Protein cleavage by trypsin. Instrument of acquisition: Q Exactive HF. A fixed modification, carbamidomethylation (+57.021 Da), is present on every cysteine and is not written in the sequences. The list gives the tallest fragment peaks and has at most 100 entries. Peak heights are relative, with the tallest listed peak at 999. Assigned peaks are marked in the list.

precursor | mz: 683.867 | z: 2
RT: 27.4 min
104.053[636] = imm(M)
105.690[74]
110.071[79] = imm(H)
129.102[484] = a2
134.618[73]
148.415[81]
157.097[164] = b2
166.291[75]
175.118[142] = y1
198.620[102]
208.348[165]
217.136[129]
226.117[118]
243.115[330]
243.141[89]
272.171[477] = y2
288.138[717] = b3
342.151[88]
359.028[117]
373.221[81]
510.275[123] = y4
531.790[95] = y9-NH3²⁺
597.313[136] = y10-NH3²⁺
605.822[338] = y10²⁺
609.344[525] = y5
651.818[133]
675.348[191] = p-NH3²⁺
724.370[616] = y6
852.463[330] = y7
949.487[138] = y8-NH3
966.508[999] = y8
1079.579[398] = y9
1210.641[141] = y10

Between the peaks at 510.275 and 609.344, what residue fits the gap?
The two peaks differ by 99.069; this matches valine (V), residue mass 99.068.

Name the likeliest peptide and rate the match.
GVMINKDVTHPR - 99%

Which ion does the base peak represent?
Identity of m/z 966.508: y8 - the last 8 residues (NKDVTHPR), charge 1+.